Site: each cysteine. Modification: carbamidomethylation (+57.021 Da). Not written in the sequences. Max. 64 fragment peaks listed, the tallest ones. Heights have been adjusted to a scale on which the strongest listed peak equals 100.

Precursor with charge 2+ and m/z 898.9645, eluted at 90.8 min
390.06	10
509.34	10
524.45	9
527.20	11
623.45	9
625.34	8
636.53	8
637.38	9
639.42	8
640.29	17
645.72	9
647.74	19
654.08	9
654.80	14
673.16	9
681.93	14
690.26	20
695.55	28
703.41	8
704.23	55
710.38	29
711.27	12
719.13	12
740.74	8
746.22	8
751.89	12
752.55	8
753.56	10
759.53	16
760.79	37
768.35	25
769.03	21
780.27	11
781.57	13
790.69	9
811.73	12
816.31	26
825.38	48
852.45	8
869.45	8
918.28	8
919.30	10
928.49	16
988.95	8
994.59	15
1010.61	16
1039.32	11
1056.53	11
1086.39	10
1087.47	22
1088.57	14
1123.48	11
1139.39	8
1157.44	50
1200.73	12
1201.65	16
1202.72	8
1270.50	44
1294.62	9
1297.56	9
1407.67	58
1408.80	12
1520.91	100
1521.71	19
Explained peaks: y3 at 390.06; y6 at 768.35; y7 at 928.49; y8 at 1056.53; y9 at 1157.44; y10 at 1270.50; b5 at 527.20; b6 at 640.29; b8 at 869.45; b11 at 1294.62; b11++ at 647.74; b12 at 1407.67; b12++ at 704.23; b13 at 1520.91; b13++ at 760.79; b14++ at 825.38; b5-H2O at 509.34; b8-NH3 at 852.45; b12 13C at 1408.80; b13 13C at 1521.71
Assignment: LVNSLLTQCHQLIEE [confident, 99%]
Modifications: only the fixed ones; Chemical formula: C77H129N21O26S; Calculated monoisotopic mass: 1795.9138 Da; Error: +0.3 ppm; Matched intensity: 51%; Bond coverage: 9 of 14; Measured neutral mass: 1795.914 Da; Residues the ladder does not order: L1-L5, H10-Q11

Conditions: Species sampled: Schizosaccharomyces pombe OY26. Conditions of this sample: strain: oy26; material: whole cell lysate; extract: in-gel digest with GluC. Enzyme: Glu-C. Instrument: LTQ Orbitrap Elite; fragmentation: CID. Fragment masses are of low resolution, good to about 0.5 m/z.